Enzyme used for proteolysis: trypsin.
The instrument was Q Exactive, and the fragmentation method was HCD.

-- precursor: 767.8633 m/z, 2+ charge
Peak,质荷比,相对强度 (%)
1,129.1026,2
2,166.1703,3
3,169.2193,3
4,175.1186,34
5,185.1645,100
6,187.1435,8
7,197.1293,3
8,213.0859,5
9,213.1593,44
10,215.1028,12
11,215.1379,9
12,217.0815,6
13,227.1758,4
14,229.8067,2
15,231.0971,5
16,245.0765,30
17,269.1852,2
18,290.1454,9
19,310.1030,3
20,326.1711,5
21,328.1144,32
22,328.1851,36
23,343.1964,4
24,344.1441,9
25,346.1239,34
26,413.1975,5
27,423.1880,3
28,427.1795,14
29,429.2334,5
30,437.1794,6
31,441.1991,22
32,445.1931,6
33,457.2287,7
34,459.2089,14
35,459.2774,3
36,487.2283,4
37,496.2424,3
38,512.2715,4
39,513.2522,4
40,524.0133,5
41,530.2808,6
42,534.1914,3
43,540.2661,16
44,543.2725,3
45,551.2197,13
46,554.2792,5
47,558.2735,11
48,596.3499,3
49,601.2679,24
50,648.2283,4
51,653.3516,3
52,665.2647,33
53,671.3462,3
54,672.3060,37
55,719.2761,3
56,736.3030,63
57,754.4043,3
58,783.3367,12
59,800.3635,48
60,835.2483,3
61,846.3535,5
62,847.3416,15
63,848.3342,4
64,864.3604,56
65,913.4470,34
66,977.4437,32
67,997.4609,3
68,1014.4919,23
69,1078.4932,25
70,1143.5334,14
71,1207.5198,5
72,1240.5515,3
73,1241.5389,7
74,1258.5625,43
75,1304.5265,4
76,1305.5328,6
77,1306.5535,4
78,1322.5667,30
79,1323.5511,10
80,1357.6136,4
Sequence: IVDETLQANNM(ox)DR [99%]
PTMs: oxidation on M11 | Formula: C61H103N19O25S | Calculated mass: 1533.7093 Da | Backbone bonds with an ion: 11 of 12 | Neutral mass: 1533.712 Da | Residues whose order the peaks leave open: I1-V2
Fragment annotation:
175.12: y1
185.16: a2
187.14: int TL-CO
197.13: int TL-H2O
213.09: int ET-H2O
213.16: b2
215.10: int VD
215.14: int TL
217.08: int DE-CO
231.10: int ET
245.08: int DE
290.15: y2
328.11: int DET-H2O
328.19: b3
343.20: int TLQ
344.14: int VDE
346.12: int DET
429.23: a4
437.18: y3
445.19: int VDET
457.23: b4
459.21: int DETL
487.23: y4-CH4SO
530.28: a5
534.19: y4-NH3
540.27: b5-H2O
551.22: y4
558.27: b5
601.27: y5-CH4SO
653.35: b6-H2O
665.26: y5
672.31: y6-CH4SO
719.28: y6-NH3
736.30: y6
800.36: y7-CH4SO
846.35: y7-H2O
847.34: y7-NH3
864.36: y7
913.45: y8-CH4SO
977.44: y8
1014.49: y9-CH4SO
1078.49: y9
1143.53: y10-CH4SO
1258.56: y11-CH4SO
1305.53: y11-NH3
1322.57: y11